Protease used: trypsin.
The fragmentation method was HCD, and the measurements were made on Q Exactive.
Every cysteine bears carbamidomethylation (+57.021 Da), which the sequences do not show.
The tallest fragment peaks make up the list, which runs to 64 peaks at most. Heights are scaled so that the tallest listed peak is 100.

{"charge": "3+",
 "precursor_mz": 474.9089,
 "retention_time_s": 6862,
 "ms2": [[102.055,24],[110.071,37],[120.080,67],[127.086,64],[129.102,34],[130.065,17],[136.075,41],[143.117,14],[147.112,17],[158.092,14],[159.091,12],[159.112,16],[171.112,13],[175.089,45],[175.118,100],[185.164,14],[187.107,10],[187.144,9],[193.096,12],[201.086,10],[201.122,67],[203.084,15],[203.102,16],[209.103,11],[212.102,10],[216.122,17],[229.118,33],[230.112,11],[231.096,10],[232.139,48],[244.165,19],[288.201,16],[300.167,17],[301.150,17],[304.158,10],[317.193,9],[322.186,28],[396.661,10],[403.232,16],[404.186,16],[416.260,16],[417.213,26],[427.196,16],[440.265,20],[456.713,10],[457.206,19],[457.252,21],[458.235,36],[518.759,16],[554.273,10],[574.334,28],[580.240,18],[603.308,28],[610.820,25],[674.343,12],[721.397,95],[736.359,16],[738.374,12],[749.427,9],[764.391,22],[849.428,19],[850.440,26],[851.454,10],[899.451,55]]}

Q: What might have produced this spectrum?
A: AMLAHPDLVAGDGR - 0.99

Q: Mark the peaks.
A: 110.071 [imm. H] | 158.092 [y1-NH3] | 175.089 [a2] | 175.118 [y1] | 203.084 [b2] | 232.139 [y2] | 322.186 [int LAH] | 404.186 [y4] | 518.759 [y10++] | 554.273 [y11++] | 603.308 [b6-H2O] | 610.820 [y12++] | 849.428 [b8] | 899.451 [y9]